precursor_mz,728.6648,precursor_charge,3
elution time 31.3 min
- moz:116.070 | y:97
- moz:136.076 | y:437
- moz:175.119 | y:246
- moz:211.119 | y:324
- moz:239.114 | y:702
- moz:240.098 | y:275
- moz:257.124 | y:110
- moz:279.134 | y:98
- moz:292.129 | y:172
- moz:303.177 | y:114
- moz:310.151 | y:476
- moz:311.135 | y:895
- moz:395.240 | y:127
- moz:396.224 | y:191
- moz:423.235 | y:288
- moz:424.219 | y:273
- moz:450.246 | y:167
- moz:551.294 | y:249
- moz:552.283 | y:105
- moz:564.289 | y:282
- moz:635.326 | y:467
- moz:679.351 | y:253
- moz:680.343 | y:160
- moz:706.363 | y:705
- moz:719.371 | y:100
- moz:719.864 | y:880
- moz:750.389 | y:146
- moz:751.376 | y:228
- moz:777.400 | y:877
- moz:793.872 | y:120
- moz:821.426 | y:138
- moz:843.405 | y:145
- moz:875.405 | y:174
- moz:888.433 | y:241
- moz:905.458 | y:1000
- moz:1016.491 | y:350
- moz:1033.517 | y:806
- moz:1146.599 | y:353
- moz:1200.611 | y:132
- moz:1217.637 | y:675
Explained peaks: 679.351 (y7), 793.872 (y15^2), 875.405 (y16^2), 292.129 (b3), 843.405 (y16-CH4SO^2), 136.076 (imm Y)
ID: AGYE(+14.02)YGDHNLSHFTM(+15.99)GAGVK
Reliability: low, 40%
Neutral mass: 2182.973 Da

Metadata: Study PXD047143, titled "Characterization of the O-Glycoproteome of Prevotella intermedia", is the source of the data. Species sampled: Prevotella intermedia ATCC 25611 = DSM 20706. Sample details: strain: ATCC 25611. Digestion was done with trypsin. Run on Orbitrap Fusion Lumos.